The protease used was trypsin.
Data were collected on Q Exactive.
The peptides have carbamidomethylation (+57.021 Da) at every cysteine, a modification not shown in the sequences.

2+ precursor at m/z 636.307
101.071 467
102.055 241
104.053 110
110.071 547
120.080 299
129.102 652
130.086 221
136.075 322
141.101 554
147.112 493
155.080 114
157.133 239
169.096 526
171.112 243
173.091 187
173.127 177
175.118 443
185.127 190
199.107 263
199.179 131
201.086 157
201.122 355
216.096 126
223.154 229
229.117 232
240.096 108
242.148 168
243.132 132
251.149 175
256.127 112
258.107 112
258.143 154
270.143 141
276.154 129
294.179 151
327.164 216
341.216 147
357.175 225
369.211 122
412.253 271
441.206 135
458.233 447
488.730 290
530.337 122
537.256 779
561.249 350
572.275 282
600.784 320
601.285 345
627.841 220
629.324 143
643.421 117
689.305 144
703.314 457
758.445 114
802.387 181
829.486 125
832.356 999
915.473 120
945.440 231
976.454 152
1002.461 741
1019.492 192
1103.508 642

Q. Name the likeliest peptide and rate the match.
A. APTGIEMNPGER
How sure: 0.99

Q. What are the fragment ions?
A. 832.36 (y7), 1002.46 (y9), 1103.51 (y10), 141.10 (a2), 169.10 (b2), 703.31 (y6), 458.23 (y4), 175.12 (y1), 601.29 (y11(2+) 13C), 600.78 (y11(2+)), 572.28 (y5), 102.06 (immonium E), 945.44 (y8), 327.16 (b4), 242.15 (a3), 270.14 (b3), 441.21 (y4-NH3), 369.21 (int PTGI), 256.13 (int PTG), 104.05 (immonium M)
Apparently also in the isolation window: QSVEADIGGLRK, charge 2, m/z 636.85; its peaks: 147.11 (y1), 216.10 (b2), 530.34 (y5), 643.42 (y6), 758.45 (y7), 829.49 (y8)